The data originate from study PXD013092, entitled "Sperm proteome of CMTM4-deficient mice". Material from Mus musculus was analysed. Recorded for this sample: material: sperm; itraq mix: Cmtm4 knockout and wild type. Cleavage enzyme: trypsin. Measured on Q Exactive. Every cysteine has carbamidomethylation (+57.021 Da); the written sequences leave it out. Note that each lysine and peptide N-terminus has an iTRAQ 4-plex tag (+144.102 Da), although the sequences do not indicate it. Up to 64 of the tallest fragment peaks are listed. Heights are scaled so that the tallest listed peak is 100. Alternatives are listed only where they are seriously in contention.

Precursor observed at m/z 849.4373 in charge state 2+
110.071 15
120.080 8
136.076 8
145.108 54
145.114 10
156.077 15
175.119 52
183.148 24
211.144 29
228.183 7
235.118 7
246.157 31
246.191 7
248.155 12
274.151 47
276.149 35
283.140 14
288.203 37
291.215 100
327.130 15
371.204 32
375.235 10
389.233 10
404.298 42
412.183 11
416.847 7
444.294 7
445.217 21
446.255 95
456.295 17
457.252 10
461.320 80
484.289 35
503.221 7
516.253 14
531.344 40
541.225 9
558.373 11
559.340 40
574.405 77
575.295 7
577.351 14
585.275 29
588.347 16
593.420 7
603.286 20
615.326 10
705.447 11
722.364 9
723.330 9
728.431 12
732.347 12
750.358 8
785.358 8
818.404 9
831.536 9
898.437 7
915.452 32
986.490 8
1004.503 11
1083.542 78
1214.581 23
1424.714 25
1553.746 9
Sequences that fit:
1. EPIMPAPGQEETVR | almost certain
Modified residues: only the fixed ones; Elemental formula: C70[13C]3H120N19[15N]O24S; Precursor mass error: +1.4 ppm; Bond coverage: 9 of 13; Protein match: Lipoma-preferred partner homolog (Lpp, Q8BFW7); Residues: 542-555; Taxon: Mus musculus; Stretches of unproven order: G8-E11, T12-V13
Annotation: 175.119 -> y_1, 375.235 -> y_3, 818.404 -> y_7, 915.452 -> y_8, 986.490 -> y_9, 1083.542 -> y_10, 1214.581 -> y_11, 1424.714 -> y_13, 274.151 -> b_1, 371.204 -> b_2, 484.289 -> b_3, 615.326 -> b_4, 246.157 -> a_1, 456.295 -> a_3, 283.140 -> int(PGQ), 412.183 -> int(PGQE), 541.225 -> int(PGQEE), 145.108 -> intact tag